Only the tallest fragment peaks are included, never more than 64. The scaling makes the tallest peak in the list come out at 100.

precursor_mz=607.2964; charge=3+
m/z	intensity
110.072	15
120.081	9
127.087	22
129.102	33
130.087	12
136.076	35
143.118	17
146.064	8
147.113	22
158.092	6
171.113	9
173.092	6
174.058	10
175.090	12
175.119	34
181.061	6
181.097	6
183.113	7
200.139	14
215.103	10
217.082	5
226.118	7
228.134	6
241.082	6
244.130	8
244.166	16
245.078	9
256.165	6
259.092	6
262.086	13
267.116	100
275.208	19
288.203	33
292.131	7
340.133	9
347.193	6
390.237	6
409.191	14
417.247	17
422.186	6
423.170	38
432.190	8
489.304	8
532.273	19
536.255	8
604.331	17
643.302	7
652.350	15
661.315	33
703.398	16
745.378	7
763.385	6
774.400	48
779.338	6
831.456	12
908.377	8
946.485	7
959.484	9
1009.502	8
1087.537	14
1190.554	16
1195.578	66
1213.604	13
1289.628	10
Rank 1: VANM(+15.99)VVDEDGAVDVDKK
Assignment confidence: near certain
Chemical formula: C75H126N20O30S
Intensity explained: 21%
Cleavages seen: 12 of 16
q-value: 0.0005
Measured neutral mass: 1818.867 Da
Peak labels: {"147.113": "y1", "275.208": "y2", "390.237": "y3", "489.304": "y4", "604.331": "y5", "703.398": "y6", "831.456": "y8", "946.485": "y9", "1190.554": "y11", "1289.628": "y12", "171.113": "b2", "432.190": "b4", "129.102": "y1-H2O", "130.087": "y1-NH3", "143.118": "a2"}

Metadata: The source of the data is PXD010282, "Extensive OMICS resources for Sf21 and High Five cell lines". Species listed for the study: Spodoptera frugiperda and Trichoplusia ni. Sample conditions: strain: Sf21; material: cells; extract: tryptic peptides, high pH reversed-phase prefractionated; method: MaxQuant Andromeda peak list, HCD FTMS. The proteins had been digested by trypsin. Note that fragments of known charge are reported as if singly charged.